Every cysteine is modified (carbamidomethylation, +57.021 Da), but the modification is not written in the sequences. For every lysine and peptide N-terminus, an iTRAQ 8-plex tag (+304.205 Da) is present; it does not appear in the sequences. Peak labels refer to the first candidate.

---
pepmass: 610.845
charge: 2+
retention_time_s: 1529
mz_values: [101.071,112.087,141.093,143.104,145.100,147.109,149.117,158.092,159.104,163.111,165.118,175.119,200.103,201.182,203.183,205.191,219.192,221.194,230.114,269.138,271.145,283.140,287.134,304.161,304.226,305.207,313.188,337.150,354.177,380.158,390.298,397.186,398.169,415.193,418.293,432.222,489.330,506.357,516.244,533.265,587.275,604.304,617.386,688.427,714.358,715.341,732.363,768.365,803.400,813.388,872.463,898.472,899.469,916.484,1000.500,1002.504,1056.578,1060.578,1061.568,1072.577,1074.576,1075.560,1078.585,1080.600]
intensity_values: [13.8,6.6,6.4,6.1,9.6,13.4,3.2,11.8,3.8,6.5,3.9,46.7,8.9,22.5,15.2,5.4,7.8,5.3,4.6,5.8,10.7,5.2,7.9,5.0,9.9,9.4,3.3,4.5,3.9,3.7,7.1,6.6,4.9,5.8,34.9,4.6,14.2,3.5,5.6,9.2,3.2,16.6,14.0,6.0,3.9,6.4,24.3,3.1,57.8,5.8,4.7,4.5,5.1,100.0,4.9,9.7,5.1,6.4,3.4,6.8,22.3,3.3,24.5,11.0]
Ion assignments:
ion	m/z
immonium Q	101.07
immonium R-NH3	112.09
y1-NH3+	158.09
y1+	175.12
y2-NH3+	287.13
y2+	304.16
a1+	390.30
y3-NH3+	415.19
b1+	418.29
y3+	432.22
b2+	489.33
y4-NH3+	516.24
y4+	533.27
y5-NH3+	587.28
y5+	604.30
b3+	617.39
b4+	688.43
y6-H2O+	714.36
y6-NH3+	715.34
y6+	732.36
y7+	803.40
Sequence: LAQATQER [high, 99%]
Mods: only the fixed ones | Chemical formula: C44[13C]7H89N16[15N]O17 | Calculated monoisotopic mass: 1219.6828 Da | Matched intensity: 42% | Cleavages seen: 7 of 7 | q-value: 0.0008 | Precursor neutral mass: 1219.675 Da | Order not shown by the fragments: none

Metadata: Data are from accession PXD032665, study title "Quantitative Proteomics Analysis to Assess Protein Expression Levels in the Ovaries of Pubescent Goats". The sample was prepared from Capra hircus. Recorded for this sample: strain: Anhui white goat; material: ovary; itraq mix: prepubertal and pubertal ovaries. Proteolysis was carried out with trypsin. Measured on Q Exactive HF.